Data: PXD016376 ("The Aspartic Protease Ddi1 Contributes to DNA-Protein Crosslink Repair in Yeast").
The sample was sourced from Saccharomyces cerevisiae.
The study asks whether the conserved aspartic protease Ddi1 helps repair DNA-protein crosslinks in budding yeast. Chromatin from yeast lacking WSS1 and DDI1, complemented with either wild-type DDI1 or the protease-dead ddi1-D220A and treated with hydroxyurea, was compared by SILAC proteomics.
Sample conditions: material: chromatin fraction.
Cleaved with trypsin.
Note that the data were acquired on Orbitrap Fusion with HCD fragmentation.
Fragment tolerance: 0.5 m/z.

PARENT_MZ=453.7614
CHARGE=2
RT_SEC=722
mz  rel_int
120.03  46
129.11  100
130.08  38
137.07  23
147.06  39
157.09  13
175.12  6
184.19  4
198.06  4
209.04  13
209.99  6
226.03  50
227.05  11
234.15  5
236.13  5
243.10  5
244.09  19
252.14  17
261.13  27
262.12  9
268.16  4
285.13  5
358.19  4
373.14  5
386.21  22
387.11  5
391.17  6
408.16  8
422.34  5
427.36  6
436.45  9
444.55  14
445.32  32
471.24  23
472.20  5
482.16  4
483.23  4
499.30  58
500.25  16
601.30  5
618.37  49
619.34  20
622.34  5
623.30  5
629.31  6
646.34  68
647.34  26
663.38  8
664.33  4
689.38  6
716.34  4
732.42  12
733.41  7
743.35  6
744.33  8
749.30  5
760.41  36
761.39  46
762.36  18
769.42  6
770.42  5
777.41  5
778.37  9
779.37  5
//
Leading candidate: RQTLFNK
P(correct): 0.99
Calculated monoisotopic mass: 905.5083 Da
Precursor mass error: -0.1 ppm
Intensity explained: 54%
Bond coverage: 5 of 6
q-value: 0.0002
Protein: Nuclear segregation protein BFR1 (BFR1, P38934)
Species: Saccharomyces cerevisiae
Fragment annotation: 120.03 imm F; 129.11 a1; 147.06 y1; 243.10 y2-H2O; 244.09 y2-NH3; 261.13 y2; 268.16 b2-NH3; 285.13 b2; 358.19 a3; 386.21 b3; 387.11 b3 13C; 391.17 y3-NH3; 408.16 y3; 444.55 precursor-H2O++; 471.24 a4; 482.16 b4-NH3; 499.30 b4; 500.25 b4 13C; 622.34 y5; 629.31 b5-NH3; 646.34 b5; 647.34 b5 13C; 732.42 y6-H2O or a6; 743.35 b6-NH3; 760.41 b6